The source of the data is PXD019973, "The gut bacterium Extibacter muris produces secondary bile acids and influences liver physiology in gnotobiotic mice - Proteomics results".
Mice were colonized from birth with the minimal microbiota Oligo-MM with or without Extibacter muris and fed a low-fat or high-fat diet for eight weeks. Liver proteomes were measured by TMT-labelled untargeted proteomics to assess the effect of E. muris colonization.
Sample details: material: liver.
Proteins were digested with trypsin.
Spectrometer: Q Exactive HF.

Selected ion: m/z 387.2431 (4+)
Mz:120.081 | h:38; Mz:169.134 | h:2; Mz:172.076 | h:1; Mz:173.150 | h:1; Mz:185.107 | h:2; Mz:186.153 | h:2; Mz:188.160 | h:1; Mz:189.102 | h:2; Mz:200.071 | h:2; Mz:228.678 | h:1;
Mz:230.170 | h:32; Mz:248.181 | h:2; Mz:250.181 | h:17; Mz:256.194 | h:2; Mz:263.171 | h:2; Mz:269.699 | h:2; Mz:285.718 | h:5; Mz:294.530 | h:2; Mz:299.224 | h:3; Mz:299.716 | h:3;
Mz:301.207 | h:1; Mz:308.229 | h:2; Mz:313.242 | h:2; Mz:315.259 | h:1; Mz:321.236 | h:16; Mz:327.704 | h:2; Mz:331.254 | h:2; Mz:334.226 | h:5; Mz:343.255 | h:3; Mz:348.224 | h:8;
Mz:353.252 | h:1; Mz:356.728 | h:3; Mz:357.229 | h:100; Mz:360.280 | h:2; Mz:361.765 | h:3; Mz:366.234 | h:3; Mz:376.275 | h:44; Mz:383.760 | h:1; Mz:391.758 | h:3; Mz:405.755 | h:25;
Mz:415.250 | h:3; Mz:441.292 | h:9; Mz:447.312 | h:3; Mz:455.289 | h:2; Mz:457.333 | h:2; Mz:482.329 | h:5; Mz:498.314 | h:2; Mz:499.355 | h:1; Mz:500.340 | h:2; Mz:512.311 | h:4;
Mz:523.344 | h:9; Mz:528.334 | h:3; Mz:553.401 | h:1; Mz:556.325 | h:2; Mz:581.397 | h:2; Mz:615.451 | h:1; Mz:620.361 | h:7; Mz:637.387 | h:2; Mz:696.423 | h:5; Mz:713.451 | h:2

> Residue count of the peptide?
It contains 9 residues.

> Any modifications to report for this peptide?
Yes. Modification(s): a TMT 6/10/11-plex tag on the N-terminus and a TMT 6/10/11-plex tag on K9.

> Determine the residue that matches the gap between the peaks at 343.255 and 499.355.
The interval measures 156.100 and matches arginine (R), residue mass 156.101.

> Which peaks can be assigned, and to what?
376.275 [y1 +K[+229.1629]]; 523.344 [y2 +F]; 637.387 [y3 +N]; 343.255 [b1 +[+229.1629]-L]; 499.355 [b2 +R]; 250.181 [b2++]; 299.716 [b3++ +V]; 713.451 [b4 +D]; 357.229 [b4++]; 405.755 [b5++ +P]; 455.289 [b6++ +V]; 512.311 [b7++ +N]; 620.361 [y3-NH3]; 482.329 [b2-NH3]; 581.397 [b3-NH3]; 696.423 [b4-NH3]; 348.224 [b4-H2O++]; 315.259 [a1]; 120.081 [imm F]; 230.170 [tag ion]

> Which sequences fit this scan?
[+229.1629]-LRVDPVNFK[+229.1629]
Match confidence: confident, 99%

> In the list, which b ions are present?
b1, b2, b3, b4, b5, b6 and b7.